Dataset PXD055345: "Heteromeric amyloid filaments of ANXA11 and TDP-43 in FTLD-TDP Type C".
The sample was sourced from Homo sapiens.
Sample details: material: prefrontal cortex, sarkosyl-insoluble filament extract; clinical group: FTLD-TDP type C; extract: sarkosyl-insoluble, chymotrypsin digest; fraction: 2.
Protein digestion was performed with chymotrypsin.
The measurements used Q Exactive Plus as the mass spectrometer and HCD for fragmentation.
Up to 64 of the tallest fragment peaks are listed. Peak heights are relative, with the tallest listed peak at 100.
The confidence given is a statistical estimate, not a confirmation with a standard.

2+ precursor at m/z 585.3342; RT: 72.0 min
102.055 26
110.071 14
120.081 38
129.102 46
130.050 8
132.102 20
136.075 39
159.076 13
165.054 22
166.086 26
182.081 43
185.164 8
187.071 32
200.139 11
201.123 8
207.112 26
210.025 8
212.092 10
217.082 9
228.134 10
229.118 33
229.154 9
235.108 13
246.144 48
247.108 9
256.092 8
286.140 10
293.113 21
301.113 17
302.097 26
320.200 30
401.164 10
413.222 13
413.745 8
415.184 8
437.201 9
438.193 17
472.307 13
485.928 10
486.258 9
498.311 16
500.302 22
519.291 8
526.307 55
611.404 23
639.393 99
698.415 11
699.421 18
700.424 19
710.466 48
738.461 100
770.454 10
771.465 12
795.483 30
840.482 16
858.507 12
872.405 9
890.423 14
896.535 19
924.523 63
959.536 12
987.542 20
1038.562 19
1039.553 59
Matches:
1. RAANILVGENL (99%)
Modified residues: none
Elemental formula: C50H88N16O16
Theoretical neutral mass: 1168.6564 Da
Intensity explained: 46%
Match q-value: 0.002
Annotated peaks: 738.461 b7, 639.393 b6, 924.523 b9, 526.307 b5, 246.144 y2, 710.466 a7, 229.118 y2-NH3, 320.200 b6++, 795.483 b8, 102.055 immonium E, 132.102 y1, 1038.562 b10, 896.535 a9, 301.113 internal GEN, 498.311 a5, 413.222 b4, 286.140 internal VGE, 228.134 y2-H2O, 415.184 y4-NH3